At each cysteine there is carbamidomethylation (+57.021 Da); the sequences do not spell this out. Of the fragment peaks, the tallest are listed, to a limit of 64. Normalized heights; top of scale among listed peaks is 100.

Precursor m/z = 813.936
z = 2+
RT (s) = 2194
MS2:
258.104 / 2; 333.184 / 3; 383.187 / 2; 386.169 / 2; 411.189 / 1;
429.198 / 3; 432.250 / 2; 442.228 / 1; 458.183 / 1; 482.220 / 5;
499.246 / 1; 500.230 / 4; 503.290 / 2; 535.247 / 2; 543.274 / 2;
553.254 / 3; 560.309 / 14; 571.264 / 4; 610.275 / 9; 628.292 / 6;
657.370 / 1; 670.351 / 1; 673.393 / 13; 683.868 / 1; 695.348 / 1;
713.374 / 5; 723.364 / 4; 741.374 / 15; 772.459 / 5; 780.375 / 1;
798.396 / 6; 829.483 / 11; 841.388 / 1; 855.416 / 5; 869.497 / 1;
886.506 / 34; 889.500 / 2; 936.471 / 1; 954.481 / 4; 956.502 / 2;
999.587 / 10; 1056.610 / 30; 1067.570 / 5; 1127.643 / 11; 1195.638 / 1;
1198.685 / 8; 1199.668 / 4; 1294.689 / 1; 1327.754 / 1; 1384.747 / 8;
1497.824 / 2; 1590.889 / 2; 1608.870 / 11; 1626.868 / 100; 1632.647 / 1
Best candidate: EIGEAAGLGGVIGAVTGR
Estimated confidence: secure
Calculated mass: 1625.8737 Da
Matched intensity: 90%
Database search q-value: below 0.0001
Organism: Periconia digitata
Precursor neutral mass: 1625.857 Da
Order not shown by the fragments: G3-E4, T16-R18
Assigned peaks: y3 (333.184) | b4-H2O (411.189) | b4 (429.198) | y4 (432.250) | b5-H2O (482.220) | b5 (500.230) | y5 (503.290) | a6 (543.274) | b6-H2O (553.254) | y6 (560.309) | b6 (571.264) | b7-H2O (610.275) | b7 (628.292) | y7 (673.393) | y16-H2O^2+ (683.868) | a8 (713.374) | b8-H2O (723.364) | b8 (741.374) | y8 (772.459) | b9-H2O (780.375) | b9 (798.396) | y9 (829.483) | b10 (855.416) | y10 (886.506) | b11-H2O (936.471) | b11 (954.481) | y11 (999.587) | y12 (1056.610) | b12 (1067.570) | y13 (1127.643) | b14 (1195.638) | y14 (1198.685) | b15 (1294.689) | y16 (1384.747) | y17 (1497.824) | precursor (1626.868)

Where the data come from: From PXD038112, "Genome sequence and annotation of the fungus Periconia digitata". The analysed material came from Periconia digitata. Conditions of this sample: strain: Y3 (CNCM I-4278); material: mycelium. Digested with trypsin. MS instrument: timsTOF Pro.